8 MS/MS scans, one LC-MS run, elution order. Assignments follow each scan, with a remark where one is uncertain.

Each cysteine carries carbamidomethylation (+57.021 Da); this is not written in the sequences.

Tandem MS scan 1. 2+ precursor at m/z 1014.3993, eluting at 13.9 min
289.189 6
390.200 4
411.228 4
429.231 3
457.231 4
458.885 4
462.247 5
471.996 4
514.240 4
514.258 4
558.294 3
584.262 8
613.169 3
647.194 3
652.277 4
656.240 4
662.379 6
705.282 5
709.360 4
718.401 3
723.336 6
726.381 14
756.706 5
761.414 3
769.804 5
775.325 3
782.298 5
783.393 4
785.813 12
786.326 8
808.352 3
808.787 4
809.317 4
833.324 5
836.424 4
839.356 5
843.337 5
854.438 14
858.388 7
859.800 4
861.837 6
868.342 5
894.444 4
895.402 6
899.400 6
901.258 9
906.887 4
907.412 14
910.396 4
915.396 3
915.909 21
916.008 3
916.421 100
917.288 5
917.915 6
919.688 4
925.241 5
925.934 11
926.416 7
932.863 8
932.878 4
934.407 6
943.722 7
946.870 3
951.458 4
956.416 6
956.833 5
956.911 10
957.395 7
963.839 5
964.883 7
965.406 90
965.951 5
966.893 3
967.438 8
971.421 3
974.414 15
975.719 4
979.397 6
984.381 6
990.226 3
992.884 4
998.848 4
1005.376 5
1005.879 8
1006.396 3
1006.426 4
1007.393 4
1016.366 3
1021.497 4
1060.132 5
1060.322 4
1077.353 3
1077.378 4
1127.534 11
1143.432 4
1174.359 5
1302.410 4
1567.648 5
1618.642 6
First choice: RHS[Phospho]S[Phospho]TGDSADAGPPAAGSAR
Est. probability: 0.30
Competing matches: RHS[Phospho]ST[Phospho]GDSADAGPPAAGSAR, 0.15; RHSS[Phospho]T[Phospho]GDSADAGPPAAGSAR, 0.15
The doubt is over which residue is modified.
Peak labels for the leading candidate: 965.406 is precursor-H3PO4++ | 854.438 is y10 | 726.381 is y8 | 1127.534 is y13 | 901.258 is b7 | 1005.879 is precursor-NH3++ | 1174.359 is b10 | 1567.648 is y17 | 709.360 is y8-NH3 | 1302.410 is b12 | 836.424 is y10-H2O | 951.458 is y11-H2O | 775.325 is y17-H2O++

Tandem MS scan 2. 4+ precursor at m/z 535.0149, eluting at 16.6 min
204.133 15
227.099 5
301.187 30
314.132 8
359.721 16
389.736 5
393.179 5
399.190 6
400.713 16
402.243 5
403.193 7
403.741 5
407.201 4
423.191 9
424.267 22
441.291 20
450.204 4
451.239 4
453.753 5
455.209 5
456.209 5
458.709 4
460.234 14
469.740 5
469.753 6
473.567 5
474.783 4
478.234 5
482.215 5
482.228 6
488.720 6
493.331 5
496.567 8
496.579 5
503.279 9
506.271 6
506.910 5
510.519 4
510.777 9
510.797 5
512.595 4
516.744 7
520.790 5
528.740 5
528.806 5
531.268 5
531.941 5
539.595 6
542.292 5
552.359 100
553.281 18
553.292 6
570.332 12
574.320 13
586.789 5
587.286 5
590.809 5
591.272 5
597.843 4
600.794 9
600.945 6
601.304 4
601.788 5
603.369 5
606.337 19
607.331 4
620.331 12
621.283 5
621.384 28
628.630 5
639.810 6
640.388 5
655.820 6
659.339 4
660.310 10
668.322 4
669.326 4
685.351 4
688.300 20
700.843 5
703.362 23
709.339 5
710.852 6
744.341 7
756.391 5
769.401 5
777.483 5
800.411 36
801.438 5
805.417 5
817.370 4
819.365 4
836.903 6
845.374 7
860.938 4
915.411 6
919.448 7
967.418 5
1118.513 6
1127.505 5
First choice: RPLGKS[Phospho]PSEPAHPEATTPGK
Est. probability: 0.85
Competing matches: RPLGKSPS[Phospho]EPAHPEATTPGK, 0.10
The doubt is over which residue is modified.
PTMs: phosphorylation on S6; Formula: C89H146N27O32P; Organism: Homo sapiens
Peak labels for the leading candidate: 552.359 is b5 | 800.411 is y8 | 301.187 is y3 | 621.384 is b6-H3PO4 | 703.362 is y7 | 424.267 is b4 | 553.281 is y11++ | 359.721 is b7-H3PO4++ | 400.713 is y8++ | 204.133 is y2 | 460.234 is y9-H2O++ | 574.320 is y6 | 620.331 is b12-H3PO4++ | 660.310 is b12-H2O++ | 600.794 is b11++ | 503.279 is y5 | 314.132 is int(PSE) | 516.744 is b9++ | 919.448 is y9-H2O | 836.903 is y17-H3PO4++ | 628.630 is y18+++ | 709.339 is b13-NH3++ | 473.567 is y14+++ | 700.843 is y14-H2O++ | 510.519 is precursor-H3PO4++++ | 685.351 is y7-H2O | 669.326 is b12++

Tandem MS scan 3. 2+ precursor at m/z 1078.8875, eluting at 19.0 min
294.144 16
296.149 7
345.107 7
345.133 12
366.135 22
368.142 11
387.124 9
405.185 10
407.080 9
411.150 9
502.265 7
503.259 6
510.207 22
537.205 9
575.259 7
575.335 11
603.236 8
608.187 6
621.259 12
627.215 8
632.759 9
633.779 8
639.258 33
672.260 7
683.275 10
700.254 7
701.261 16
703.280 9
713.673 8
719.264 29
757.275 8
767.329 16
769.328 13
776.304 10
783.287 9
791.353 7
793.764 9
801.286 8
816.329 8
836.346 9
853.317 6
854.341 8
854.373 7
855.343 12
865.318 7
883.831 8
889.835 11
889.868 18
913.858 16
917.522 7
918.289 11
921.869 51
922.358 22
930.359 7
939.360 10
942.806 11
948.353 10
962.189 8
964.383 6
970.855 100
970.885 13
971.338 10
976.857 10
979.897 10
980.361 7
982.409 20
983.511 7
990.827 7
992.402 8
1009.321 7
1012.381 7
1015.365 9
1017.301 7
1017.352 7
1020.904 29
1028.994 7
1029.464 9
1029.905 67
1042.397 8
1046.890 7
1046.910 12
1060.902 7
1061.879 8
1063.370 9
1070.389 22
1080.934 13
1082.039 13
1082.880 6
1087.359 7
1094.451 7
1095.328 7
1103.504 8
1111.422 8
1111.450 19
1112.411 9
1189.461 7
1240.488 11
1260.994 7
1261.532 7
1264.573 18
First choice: ESPDGS[Phospho]YTEEQSQESEM[Oxidation]K
Est. probability: 0.60
Competing matches: ESPDGSYT[Phospho]EEQSQESEM[Oxidation]K, 0.30
The doubt is over which residue is modified.
Organism: Homo sapiens
Peak labels for the leading candidate: 970.855 is y16++ | 1029.905 is precursor-H3PO4++ | 921.869 is y16-H3PO4++ | 639.258 is y5 | 1070.389 is precursor-NH3++ | 982.409 is y8 | 1111.450 is y9 | 767.329 is y6 | 294.144 is y2 | 621.259 is y5-H2O | 1240.488 is y10 | 405.185 is y3-H2O | 948.353 is b9-H3PO4 | 836.346 is y7-H2O | 411.150 is b4-H2O | 854.341 is y7 | 575.259 is y5-CH4SO | 1046.890 is precursor-CH4SO++ | 964.383 is y8-H2O

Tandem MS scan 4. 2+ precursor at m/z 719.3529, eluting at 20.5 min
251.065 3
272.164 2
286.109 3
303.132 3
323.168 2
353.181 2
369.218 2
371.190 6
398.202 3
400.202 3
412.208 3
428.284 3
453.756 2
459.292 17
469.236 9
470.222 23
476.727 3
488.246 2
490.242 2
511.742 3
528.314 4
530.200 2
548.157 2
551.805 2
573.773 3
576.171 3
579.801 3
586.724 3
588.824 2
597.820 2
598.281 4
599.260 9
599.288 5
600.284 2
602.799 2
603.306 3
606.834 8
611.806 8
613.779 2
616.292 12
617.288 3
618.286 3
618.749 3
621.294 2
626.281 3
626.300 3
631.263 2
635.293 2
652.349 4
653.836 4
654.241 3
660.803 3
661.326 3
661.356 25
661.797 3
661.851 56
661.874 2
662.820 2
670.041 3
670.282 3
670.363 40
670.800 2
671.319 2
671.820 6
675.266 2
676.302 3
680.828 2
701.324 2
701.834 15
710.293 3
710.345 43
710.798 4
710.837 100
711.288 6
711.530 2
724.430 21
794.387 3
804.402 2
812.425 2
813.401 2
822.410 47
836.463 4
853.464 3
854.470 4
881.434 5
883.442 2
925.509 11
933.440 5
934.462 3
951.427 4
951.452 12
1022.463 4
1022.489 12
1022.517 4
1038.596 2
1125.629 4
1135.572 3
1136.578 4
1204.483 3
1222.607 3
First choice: QSSLAEPVS[Phospho]PSKK
Est. probability: 0.99
PTMs: phosphorylation on S9; Formula: C58H101N16O24P; Organism: Homo sapiens
Peak labels: 710.837 is precursor-NH3++ | 822.410 is y7 | 710.345 is precursor-H2O++ | 670.363 is precursor-H3PO4++ | 470.222 is b5-NH3 | 724.430 is y7-H3PO4 | 459.292 is y4 | 951.452 is y8 | 616.292 is b6 | 1022.489 is y9 | 469.236 is b5-H2O | 599.260 is b6-NH3 | 611.806 is y11++ | 881.434 is b9-H3PO4 | 933.440 is y8-H2O | 598.281 is b6-H2O | 528.314 is y5-H3PO4 | 1136.578 is y10 iso1 | 1135.572 is y10 | 398.202 is b4-H2O | 303.132 is b3 | 1222.607 is y11 | 676.302 is int(PVS[Phospho]PSK) | 804.402 is y7-H2O | 602.799 is y11-H2O++

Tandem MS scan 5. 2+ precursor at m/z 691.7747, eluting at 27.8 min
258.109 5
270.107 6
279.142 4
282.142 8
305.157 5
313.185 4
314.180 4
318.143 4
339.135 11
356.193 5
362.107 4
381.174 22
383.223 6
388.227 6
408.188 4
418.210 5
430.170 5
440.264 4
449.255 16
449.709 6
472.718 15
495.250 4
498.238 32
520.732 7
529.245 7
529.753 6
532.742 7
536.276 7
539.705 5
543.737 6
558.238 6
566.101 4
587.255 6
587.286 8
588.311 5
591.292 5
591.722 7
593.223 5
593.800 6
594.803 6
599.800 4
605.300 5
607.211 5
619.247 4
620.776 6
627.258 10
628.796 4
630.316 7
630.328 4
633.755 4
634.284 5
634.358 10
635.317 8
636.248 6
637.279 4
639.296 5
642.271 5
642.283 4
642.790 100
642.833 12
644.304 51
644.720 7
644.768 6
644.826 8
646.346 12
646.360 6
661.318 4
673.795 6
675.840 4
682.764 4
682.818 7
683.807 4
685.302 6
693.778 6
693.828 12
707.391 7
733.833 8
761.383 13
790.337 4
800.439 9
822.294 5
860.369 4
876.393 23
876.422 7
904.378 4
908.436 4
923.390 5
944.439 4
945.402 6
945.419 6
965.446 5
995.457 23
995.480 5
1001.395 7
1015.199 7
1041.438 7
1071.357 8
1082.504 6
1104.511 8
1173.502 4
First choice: [Gln->pyro-Glu]-QES[Phospho]VDDLDRDK
Est. probability: 0.90
PTMs: cyclisation to pyroglutamate on the N-terminus and phosphorylation on S3; Formula: C52H84N15O27P; Organism: Homo sapiens
Peak labels: 642.790 is precursor-H3PO4++ | 876.393 is y7 | 761.383 is y6 | 646.346 is y5 | 627.258 is y10-H2O++ | 682.764 is precursor-H2O++

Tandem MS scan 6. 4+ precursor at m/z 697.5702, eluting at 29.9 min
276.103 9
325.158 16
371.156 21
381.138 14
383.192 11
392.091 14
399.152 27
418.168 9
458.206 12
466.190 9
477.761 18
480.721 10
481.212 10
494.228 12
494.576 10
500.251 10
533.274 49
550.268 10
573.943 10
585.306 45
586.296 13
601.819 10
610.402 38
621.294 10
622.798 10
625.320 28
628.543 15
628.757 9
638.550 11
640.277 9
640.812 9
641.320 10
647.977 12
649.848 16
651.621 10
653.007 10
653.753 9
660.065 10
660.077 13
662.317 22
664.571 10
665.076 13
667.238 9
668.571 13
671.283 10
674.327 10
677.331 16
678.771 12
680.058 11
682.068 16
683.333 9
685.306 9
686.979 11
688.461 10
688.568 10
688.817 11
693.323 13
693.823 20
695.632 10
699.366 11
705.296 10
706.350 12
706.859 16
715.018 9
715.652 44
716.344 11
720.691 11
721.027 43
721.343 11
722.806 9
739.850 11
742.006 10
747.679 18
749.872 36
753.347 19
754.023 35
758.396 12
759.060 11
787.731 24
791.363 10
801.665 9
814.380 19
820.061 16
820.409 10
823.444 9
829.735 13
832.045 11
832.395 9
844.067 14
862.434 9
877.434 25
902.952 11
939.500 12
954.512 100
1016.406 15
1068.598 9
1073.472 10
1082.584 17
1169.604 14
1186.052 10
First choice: EEASLLSHS[Phospho]PGTSNQSQPCSPKPIR
Est. probability: 0.35
Competing matches: EEAS[Phospho]LLSHSPGTSNQSQPCSPKPIR, 0.35; EEASLLS[Phospho]HSPGTSNQSQPCSPKPIR, 0.20
The doubt is over which residue is modified.
Organism: Homo sapiens
Peak labels for the leading candidate: 954.512 is y8 | 533.274 is y9-NH3++ | 585.306 is y10++ | 715.652 is y19+++ | 610.402 is y5 | 749.872 is y13++ | 625.320 is b6-H2O | 399.152 is b4-H2O | 877.434 is y16++ | 753.347 is y20+++ | 477.761 is y8++ | 1082.584 is y9 | 820.061 is y22+++ | 1016.406 is b9-H2O | 1169.604 is y10 | 693.323 is precursor-NH3++++ | 706.350 is y12++ | 500.251 is y13+++ | 1186.052 is y21++ | 641.320 is y11-NH3++ iso1 | 640.812 is y11-NH3++

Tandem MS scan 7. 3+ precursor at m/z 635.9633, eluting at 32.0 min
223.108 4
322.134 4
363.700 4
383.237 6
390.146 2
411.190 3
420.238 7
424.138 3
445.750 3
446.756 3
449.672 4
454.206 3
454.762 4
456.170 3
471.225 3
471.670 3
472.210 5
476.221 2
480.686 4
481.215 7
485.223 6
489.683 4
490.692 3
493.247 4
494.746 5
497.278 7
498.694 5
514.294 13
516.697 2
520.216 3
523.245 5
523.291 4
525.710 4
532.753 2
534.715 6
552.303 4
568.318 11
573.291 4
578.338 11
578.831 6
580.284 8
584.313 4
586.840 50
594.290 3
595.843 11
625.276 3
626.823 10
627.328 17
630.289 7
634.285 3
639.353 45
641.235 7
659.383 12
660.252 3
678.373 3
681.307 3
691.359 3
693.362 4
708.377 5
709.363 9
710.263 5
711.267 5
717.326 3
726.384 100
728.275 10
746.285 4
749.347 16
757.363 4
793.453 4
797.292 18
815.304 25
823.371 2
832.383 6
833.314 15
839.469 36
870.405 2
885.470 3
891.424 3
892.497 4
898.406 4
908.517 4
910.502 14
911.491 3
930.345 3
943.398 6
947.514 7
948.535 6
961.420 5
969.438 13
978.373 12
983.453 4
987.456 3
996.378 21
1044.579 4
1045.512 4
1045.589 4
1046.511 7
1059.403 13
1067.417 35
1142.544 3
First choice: SRS[Phospho]FTSSYAISAANHVK
Est. probability: 0.65
Competing matches: S[Phospho]RSFTSSYAISAANHVK, 0.20; SRSFT[Phospho]SSYAISAANHVK, 0.10
The doubt is over which residue is modified.
Organism: Homo sapiens
Peak labels for the leading candidate: 726.384 is y7 | 639.353 is y6 | 839.469 is y8 | 1067.417 is b9 | 815.304 is b7-H2O | 996.378 is b8 | 833.314 is b7 | 910.502 is y9 | 969.438 is b9-H3PO4 | 978.373 is b8-H2O | 568.318 is y5 | 728.275 is b6-H2O | 709.363 is y7-NH3 | 641.235 is b5-H2O | 497.278 is y4 | 420.238 is y8++ | 630.289 is precursor-NH3+++ | 485.223 is b9-H3PO4++ | 383.237 is y3 | 498.694 is b8++ | 708.377 is y7-H2O | 363.700 is y7++ | 898.406 is b8-H3PO4 | 892.497 is y9-H2O | 746.285 is b6 | 489.683 is b8-H2O++ | 446.756 is y9-H2O++ | 823.371 is y15-NH3++

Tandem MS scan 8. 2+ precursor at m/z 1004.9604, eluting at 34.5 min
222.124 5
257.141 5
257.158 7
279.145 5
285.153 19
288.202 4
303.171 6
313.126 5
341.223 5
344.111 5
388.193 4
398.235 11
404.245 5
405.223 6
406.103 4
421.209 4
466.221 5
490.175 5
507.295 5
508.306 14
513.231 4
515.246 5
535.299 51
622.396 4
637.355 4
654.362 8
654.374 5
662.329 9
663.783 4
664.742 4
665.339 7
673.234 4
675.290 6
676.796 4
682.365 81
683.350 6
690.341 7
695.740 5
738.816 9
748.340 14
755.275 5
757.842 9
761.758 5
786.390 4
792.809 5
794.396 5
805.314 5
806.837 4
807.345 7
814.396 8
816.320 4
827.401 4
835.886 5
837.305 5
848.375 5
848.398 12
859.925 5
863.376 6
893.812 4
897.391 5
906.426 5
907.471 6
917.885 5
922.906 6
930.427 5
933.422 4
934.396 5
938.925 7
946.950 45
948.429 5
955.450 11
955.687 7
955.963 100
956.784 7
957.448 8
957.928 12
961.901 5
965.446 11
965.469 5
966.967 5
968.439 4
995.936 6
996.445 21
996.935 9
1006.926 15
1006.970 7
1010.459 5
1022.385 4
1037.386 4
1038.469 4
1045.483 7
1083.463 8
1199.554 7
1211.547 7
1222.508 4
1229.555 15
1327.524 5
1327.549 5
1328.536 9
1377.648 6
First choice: GNLLHFPSS[Phospho]QGEEEKEK
Est. probability: 0.60
Competing matches: GNLLHFPS[Phospho]SQGEEEKEK, 0.40
The doubt is over which residue is modified.
Organism: Homo sapiens
Peak labels for the leading candidate: 955.963 is precursor-H3PO4++ | 682.365 is b6 | 535.299 is b5 | 996.445 is precursor-NH3++ | 285.153 is b3 | 1229.555 is y11-H3PO4 | 848.398 is y7 | 398.235 is b4 | 738.816 is b13++ | 662.329 is y5 | 665.339 is b6-NH3 | 257.158 is a3 | 1045.483 is y9-H3PO4 | 995.936 is precursor-H2O++ | 922.906 is b16-H2O++ | 404.245 is y3 | 1327.549 is y11 | 654.374 is a6

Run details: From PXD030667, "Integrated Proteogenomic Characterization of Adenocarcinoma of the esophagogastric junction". Sample from Homo sapiens. Protein cleavage by trypsin. Measured on autoflex.